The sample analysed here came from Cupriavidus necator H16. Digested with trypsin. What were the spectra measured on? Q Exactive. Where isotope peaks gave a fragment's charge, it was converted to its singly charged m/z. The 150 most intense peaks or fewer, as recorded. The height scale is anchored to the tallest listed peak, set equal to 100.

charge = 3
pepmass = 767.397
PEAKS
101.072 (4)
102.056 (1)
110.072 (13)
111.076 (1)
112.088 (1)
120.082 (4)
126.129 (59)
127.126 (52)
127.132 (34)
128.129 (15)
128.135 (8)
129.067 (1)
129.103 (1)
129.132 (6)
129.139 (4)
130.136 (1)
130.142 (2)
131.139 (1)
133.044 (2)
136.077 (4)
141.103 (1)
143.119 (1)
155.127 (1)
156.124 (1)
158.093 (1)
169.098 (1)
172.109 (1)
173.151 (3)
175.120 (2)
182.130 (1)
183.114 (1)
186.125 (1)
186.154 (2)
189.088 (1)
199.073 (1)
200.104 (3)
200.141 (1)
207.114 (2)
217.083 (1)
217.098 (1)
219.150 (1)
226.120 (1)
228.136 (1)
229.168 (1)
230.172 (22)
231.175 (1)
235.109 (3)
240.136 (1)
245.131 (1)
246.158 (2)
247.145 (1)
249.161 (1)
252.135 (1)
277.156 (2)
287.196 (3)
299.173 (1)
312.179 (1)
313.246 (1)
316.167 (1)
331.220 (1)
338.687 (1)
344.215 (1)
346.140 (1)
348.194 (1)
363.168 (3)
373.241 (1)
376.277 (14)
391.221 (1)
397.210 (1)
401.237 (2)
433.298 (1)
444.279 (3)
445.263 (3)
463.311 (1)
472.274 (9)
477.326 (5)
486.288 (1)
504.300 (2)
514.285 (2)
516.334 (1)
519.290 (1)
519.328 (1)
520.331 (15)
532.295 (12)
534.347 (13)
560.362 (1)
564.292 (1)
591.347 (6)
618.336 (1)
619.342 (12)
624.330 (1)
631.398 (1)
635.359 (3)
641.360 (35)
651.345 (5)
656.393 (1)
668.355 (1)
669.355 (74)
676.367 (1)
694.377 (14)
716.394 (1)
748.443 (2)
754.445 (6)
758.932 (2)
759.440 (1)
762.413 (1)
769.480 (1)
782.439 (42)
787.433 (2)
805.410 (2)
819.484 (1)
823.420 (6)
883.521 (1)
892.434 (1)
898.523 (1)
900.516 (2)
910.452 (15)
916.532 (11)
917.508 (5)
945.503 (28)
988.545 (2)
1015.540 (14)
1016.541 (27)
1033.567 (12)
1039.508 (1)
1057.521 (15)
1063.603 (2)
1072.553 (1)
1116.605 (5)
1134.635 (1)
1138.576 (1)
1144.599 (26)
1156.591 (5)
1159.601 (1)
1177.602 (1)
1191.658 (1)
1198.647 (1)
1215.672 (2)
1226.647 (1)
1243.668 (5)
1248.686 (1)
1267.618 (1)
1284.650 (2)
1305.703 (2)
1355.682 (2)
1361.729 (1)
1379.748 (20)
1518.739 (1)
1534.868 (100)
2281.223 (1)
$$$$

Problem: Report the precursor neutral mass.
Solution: Evaluating 3 × (m/z − 1.00728) gives 2299.169 Da.

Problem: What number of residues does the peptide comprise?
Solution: A total of 16 residues.

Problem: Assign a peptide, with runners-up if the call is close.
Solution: (+229.16)-TNSHIYAQVFSEC(+57.02)GTK(+229.16)
Match confidence: very high, 99%

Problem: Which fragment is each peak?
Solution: y1 (376.277), y2 (477.326), y3 (534.347), y4 (694.377), y5 (823.420), y6 (910.452), y7 (1057.521), y8 (1156.591), y9 (1284.650), y10 (1355.682), y11 (1518.739), b1 (331.220), b2 (445.263), b3 (532.295), b4 (669.355), b5 (782.439), b6 (945.503), b7 (1016.541), b8 (1144.599), b9 (1243.668), y3-H2O (516.334), y4-H2O (676.367), y4-H2O^2 (338.687), y5-H2O (805.410), y7-H2O (1039.508), y8-H2O (1138.576), y9-NH3 (1267.618), b3-H2O (514.285), b4-H2O (651.345), b8-NH3^2 (564.292), b9-NH3 (1226.647), a3 (504.300), a4 (641.360), a5 (754.445), a6 (917.508), a7 (988.545), a8 (1116.605), a9 (1215.672), AQ-CO internal (172.109), SE-CO internal (189.088), SE-H2O internal (199.073), AQ internal (200.104), QV-CO internal (200.141), YA-CO internal (207.114), SE internal (217.083), VF-CO internal (219.150), QV internal (228.136), YA internal (235.109), VF internal (247.145), IY-CO internal (249.161), IY internal (277.156), AQV internal (299.173), IYA internal (348.194), YAQ internal (363.168), immonium Q (101.072), immonium E (102.056), immonium H (110.072), immonium F (120.082), immonium C(cam) (133.044), immonium Y (136.077), cleaved tag (230.172), reporter (126.129), reporter (127.126), reporter (127.132), reporter (128.129), reporter (128.135), reporter (129.132), reporter (129.139), reporter (130.136), reporter (130.142), reporter (131.139), immonium H M+1 (111.076), cleaved tag M+1 (231.175)

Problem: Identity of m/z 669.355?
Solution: Ion: b4. m/z: 669.355. Corresponds to the first 4 residues (TNSH), charge 1+.

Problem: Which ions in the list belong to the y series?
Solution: y1, y2, y3, y4, y5, y6, y7, y8, y9, y10 and y11.

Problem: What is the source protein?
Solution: Large ribosomal subunit protein uL18 (rplR, Q0K635), residues 32 to 47.

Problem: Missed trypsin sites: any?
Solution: None.